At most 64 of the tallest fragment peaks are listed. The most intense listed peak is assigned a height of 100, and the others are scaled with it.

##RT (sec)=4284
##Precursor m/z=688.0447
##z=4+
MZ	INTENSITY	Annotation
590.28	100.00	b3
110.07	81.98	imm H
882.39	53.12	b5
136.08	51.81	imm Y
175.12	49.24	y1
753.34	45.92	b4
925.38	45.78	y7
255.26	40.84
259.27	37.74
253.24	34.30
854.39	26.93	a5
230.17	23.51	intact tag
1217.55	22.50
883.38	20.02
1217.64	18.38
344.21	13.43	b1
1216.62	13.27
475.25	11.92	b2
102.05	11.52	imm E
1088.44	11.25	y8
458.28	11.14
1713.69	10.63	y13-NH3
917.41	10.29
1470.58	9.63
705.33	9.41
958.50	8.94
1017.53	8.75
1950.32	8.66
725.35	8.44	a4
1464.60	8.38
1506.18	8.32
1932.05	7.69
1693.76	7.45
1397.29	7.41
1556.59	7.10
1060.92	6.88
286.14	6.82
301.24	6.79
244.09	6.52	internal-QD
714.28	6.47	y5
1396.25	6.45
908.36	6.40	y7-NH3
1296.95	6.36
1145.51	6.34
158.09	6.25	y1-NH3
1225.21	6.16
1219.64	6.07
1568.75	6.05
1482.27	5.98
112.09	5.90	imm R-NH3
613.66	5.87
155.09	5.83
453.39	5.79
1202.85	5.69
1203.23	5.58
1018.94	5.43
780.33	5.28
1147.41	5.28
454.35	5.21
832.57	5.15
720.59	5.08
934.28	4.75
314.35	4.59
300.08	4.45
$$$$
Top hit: [+229.1629]-NMDYEHQDQDRYPNC[+57.0215]TYDR
Certainty: confident, 99%
Theoretical neutral mass: 2748.1496 Da | Bonds covered: 9 of 18 | Measured neutral mass: 2748.150 Da | Residues whose order the peaks leave open: H6-R11, P13-N14, C15-D18

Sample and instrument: The sample material stems from Mytilus galloprovincialis. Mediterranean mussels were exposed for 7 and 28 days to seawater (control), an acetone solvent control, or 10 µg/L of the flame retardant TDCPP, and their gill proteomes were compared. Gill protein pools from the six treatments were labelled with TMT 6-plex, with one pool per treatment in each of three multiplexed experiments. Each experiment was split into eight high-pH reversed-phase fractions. Sample conditions: run type: fraction series; material: gills; mixed conditions: control, solvent control (acetone) and TDCPP 10 µg/L at 7 and 28 days; extract: high pH reversed-phase peptide fraction; fraction: fraction 1. The protein sample was treated with trypsin for digestion. The spectra were recorded on LTQ Orbitrap Elite.